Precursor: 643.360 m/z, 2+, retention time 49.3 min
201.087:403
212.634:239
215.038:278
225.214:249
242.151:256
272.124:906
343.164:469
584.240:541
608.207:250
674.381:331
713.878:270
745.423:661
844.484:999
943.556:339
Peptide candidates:
1) AEAAVVAVAEK(+72.02)R: 0.85
2) other: 0.15
Formula: C55H96N16O19
Calculated mass: 1284.7038 Da
Intensity explained: 70%
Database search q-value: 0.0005
From protein: Selenoprotein H (SELENOH, Q8IZQ5)
Residues: 10-21
Precursor neutral mass: 1284.705 Da
Explained peaks: 201.087 is b_2, 242.151 is int. AAV, 272.124 is b_3, 343.164 is b_4, 674.381 is y_5, 745.423 is y_6, 844.484 is y_7, 943.556 is y_8

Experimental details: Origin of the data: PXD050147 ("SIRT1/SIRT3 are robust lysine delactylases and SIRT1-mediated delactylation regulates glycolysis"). The sample under study is from Homo sapiens. Experimental condition: strain: HepG2; material: cells; health: hepatoblastoma; genotype: wild type; extract: lysine lactylation peptide enrichment (pan anti-Kla). Proteolysis: trypsin. The mass spectrometer used was Q Exactive HF, with HCD as the fragmentation method.